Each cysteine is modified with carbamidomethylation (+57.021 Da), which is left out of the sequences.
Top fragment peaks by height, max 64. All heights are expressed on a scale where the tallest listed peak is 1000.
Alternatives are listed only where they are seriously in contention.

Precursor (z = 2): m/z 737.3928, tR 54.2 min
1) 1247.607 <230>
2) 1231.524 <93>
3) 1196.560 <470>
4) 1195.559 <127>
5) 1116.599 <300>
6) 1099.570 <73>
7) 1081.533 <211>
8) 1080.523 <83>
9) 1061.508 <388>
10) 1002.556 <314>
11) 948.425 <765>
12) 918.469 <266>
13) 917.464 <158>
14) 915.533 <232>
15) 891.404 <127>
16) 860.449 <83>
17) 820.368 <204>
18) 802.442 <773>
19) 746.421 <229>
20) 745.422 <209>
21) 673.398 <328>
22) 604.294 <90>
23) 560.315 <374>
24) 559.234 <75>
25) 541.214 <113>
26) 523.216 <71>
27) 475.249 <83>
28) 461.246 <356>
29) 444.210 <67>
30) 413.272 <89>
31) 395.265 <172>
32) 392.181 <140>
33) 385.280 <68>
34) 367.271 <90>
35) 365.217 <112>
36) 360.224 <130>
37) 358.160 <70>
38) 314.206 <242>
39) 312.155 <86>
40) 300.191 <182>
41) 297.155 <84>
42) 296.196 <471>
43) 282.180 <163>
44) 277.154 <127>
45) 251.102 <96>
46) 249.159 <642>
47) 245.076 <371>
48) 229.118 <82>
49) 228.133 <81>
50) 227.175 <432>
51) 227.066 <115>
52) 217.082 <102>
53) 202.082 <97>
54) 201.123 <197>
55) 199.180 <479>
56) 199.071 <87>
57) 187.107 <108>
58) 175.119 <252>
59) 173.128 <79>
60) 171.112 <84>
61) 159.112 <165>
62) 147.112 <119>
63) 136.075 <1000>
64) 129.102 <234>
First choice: LLSVLGASEEDNVK (99%)
Calculated monoisotopic mass: 1472.7722 Da; Error: -0.8 ppm; Cleavages seen: 10 of 13; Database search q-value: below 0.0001; Source protein: Folliculin (Flcn, Q8QZS3); Residues: 535-548; Observed mass: 1472.771 Da; Residues the ladder does not order: S8-E9, N12-V13
Assigned peaks: y(1)-18 = 129.102; y(1) = 147.112; a(2) = 199.180; b(2) = 227.175; int. LSV-18 = 282.180; b(3)-18 = 296.196; int. LSV = 300.191; b(3) = 314.206; y(3) = 360.224; a(4) = 385.280; b(4)-18 = 395.265; b(4) = 413.272; y(4) = 475.249; y(5) = 604.294; y(7) = 820.368; y(8) = 891.404; y(9) = 948.425; y(10) = 1061.508; y(12) = 1247.607

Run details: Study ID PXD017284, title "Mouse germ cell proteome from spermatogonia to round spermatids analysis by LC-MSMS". The sample under study is from Mus musculus. The sample: material: male germ cells; time: round spermatids; fraction: fraction 1. Digestion was done with trypsin. Precursors were fragmented using HCD; instrument: Q Exactive HF.